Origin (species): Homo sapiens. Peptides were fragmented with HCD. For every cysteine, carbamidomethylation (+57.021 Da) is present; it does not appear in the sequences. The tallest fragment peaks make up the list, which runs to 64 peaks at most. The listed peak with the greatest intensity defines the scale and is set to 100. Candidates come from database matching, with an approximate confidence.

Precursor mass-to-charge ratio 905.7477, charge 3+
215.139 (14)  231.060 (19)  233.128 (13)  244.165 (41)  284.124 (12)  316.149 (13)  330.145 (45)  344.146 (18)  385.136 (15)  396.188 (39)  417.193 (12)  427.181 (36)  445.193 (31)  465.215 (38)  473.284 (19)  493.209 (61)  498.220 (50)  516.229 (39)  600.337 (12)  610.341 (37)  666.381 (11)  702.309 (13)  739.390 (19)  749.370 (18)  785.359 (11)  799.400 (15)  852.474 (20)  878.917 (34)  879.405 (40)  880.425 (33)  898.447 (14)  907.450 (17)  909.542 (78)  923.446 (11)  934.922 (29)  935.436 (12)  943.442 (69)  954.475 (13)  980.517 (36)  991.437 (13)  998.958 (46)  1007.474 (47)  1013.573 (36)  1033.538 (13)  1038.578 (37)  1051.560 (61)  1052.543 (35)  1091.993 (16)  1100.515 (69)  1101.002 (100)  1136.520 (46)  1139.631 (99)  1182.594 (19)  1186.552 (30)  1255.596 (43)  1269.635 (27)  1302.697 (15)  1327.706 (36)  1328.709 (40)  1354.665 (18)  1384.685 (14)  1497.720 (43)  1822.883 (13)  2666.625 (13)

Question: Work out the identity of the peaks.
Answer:
473.284: y4
610.341: y5
739.390: y6
852.474: y7
980.517: y8
1051.560: y9
1182.594: y10
1269.635: y11
1497.720: y13
749.370: y13++
878.917: y15++
943.442: y16++
1007.474: y17++
1100.515: y18++
1186.552: y20++
231.060: b2
344.146: b3
445.193: b4
516.229: b5
702.309: b6
1033.538: y9-H2O
934.922: y16-NH3++
998.958: y17-NH3++
1091.993: y18-NH3++
427.181: b4-H2O
498.220: b5-H2O
316.149: a3
215.139: internal-IT

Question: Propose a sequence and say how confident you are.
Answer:
1) N(+0.98)DITAWQECVNNSMAQLEHQAVR, very high

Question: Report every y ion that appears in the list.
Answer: y4, y5, y6, y7, y8, y9, y10, y11, y13, y15, y16, y17, y18 and y20.

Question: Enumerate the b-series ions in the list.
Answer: b2, b3, b4, b5 and b6.

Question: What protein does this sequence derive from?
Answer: Pre-mRNA-splicing factor SPF27 (BCAS2, O75934), residues 98 to 120.